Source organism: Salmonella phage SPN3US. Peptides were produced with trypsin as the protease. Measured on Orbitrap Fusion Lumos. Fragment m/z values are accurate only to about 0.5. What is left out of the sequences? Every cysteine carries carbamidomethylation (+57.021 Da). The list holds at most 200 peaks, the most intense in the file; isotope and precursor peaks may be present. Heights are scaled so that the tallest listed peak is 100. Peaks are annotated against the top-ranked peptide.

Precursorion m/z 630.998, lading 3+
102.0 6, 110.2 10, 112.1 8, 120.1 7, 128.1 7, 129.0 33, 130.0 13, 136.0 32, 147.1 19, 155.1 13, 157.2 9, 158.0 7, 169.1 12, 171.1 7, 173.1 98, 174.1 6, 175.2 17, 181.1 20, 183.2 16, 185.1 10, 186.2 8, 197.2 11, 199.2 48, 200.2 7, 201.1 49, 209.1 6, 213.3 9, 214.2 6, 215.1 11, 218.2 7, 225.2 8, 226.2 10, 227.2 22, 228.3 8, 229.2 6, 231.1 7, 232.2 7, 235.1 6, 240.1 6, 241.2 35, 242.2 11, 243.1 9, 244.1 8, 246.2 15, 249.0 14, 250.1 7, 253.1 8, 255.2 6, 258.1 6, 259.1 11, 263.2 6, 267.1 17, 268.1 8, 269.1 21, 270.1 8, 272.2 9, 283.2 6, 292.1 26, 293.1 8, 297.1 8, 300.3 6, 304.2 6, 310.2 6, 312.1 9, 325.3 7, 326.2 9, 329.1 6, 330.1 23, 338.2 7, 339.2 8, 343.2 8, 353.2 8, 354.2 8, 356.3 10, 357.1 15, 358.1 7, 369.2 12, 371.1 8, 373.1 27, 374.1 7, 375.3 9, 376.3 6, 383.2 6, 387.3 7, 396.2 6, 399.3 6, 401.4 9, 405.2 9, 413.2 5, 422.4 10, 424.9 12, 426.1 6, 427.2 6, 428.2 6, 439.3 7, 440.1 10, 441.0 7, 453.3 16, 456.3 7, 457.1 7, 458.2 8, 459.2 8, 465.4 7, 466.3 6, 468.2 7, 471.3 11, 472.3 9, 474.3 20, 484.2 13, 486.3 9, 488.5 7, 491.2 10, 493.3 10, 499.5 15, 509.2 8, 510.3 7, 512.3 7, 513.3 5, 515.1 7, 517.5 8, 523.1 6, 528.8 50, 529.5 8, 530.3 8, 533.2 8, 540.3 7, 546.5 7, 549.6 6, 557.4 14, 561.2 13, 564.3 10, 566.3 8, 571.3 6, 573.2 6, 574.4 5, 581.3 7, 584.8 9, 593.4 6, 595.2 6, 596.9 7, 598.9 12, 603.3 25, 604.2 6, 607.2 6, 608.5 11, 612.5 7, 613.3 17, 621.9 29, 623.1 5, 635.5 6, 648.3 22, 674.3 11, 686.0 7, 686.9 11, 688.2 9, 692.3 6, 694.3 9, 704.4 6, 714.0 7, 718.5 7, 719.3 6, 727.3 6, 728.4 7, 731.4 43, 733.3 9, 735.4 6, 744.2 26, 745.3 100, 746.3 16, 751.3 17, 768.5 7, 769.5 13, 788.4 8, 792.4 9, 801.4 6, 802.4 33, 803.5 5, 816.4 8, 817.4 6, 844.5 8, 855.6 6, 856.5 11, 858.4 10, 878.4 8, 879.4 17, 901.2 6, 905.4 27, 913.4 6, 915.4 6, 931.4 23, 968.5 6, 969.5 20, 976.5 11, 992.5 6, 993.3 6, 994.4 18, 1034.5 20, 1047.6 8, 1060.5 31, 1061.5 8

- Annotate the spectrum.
  b2 at 171.1; y1 at 175.2; b5 at 356.3; b6 at 413.2; b11++ at 424.9; b12++ at 453.3; b7 at 484.2; y5 at 561.2; b8 at 581.3; y6 at 648.3; b9 or b18++ at 694.3; b10-H2O at 733.3; y7 at 745.3; y7 13C at 746.3; b10 at 751.3; b20++ at 802.4; y8 at 844.5; b12 at 905.4; y9 at 915.4; b13 at 976.5; b14 at 1047.6

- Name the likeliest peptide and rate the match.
  #1 IGGAGGAPLGPGAAVPSGTNNR | 99%

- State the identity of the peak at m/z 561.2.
  The peak at m/z 561.2 is assigned to y5, which represents the last 5 residues (GTNNR), charge 1+.

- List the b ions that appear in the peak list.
  b2, b5, b6, b7, b8, b10, b11, b12, b13, b14 and b20.